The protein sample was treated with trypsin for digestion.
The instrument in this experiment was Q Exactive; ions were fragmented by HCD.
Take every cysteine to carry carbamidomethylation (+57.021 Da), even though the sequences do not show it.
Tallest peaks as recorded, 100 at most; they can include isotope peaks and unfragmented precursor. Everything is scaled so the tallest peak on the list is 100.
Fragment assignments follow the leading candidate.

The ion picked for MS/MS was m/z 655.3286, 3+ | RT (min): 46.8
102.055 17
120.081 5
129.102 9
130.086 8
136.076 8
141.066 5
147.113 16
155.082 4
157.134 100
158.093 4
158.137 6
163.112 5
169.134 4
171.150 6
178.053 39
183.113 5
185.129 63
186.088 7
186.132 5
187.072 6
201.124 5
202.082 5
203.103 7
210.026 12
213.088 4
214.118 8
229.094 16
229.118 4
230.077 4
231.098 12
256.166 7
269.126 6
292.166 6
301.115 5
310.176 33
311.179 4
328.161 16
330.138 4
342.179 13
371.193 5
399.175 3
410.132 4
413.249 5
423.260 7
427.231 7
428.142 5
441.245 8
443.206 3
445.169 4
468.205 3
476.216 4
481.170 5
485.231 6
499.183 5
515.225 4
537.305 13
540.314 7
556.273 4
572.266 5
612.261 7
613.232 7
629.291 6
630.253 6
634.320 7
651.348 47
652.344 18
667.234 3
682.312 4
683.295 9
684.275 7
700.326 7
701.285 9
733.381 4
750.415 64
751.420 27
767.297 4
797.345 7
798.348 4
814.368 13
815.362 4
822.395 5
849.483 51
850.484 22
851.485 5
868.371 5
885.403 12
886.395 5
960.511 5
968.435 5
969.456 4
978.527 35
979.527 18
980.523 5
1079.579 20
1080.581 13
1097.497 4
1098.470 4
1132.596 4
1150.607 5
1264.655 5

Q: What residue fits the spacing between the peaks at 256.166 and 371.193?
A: The spacing of 115.027 matches aspartate (D), whose residue mass is 115.027.

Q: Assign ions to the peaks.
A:
147.11  y1 +K
310.18  y2 +Y
423.26  y3 +I
537.31  y4 +N
651.35  y5 +N
750.42  y6 +V
849.48  y7 +V
978.53  y8 +E
1079.58  y9 +T
1150.61  y10 +A
1264.66  y11 +N
185.13  b2 +AL
256.17  b3 +A
371.19  b4 +D
485.23  b5 +N
572.27  b6 +S
629.29  b7 +G
700.33  b8 +A
814.37  b9 +N
885.40  b10 +A
129.10  y1-H2O
130.09  y1-NH3
292.17  y2-H2O
634.32  y5-NH3
733.38  y6-NH3
960.51  y8-H2O
1132.60  y10-H2O
468.21  b5-NH3
612.26  b7-NH3
682.31  b8-H2O
683.30  b8-NH3
797.35  b9-NH3
968.44  b11-H2O
1098.47  b12-NH3
157.13  a2
158.09  int AN-CO
186.09  int AN
187.07  int AD
201.12  int EV-CO
202.08  int NS
203.10  int TE-CO
213.09  int TE-H2O
214.12  int VN
229.09  int NN
229.12  int EV
230.08  int DN
231.10  int TE
301.12  int ADN
328.16  int VNN
330.14  int NSGA
342.18  int NNI
427.23  int VVNN
441.25  int VNNI
102.06  immonium E
136.08  immonium Y
158.14  a2 isotope
186.13  b2 isotope
311.18  y2 isotope
751.42  y6 isotope
798.35  b9-NH3 isotope
850.48  y7 isotope
851.49  y7 2nd isotope
979.53  y8 isotope
980.52  y8 2nd isotope
1080.58  y9 isotope

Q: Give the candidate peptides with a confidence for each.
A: ALADNSGANATEVVNNIYK
Match confidence: very high, 99%